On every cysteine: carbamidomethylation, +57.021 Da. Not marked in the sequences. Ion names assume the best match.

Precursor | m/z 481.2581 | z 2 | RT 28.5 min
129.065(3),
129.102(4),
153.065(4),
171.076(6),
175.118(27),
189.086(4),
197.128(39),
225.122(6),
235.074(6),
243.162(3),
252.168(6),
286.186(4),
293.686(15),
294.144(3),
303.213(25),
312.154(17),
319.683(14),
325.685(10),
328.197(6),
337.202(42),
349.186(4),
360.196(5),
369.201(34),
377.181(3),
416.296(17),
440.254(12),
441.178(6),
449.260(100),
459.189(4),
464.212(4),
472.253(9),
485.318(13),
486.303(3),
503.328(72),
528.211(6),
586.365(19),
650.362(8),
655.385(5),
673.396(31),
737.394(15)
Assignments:
ion	m/z
y1	175.118
a2	197.128
b2	225.122
SM(ox) internal	235.074
y4-H2O++	243.162
y4++	252.168
y2-NH3	286.186
y5-CH4SO++	293.686
b3-H2O	294.144
y2	303.213
b3	312.154
y5++	325.685
y6-CH4SO++	337.202
y6-H2O++	360.196
y6++	369.201
y3	416.296
b4-H2O	441.178
p-CH4SO++	449.260
b4	459.189
p-H2O++	472.253
y4-H2O	485.318
y4-NH3	486.303
y4	503.328
b5-H2O	528.211
y5-CH4SO	586.365
y5	650.362
y6-CH4SO	673.396
y6	737.394
Candidate sequences: {"(pyro)-EISM(ox)SIKR": "leaning"}
Observed mass: 960.502 Da

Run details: The proteins were cleaved with trypsin. Fragment spectra were generated by HCD and measured on Orbitrap Fusion Lumos.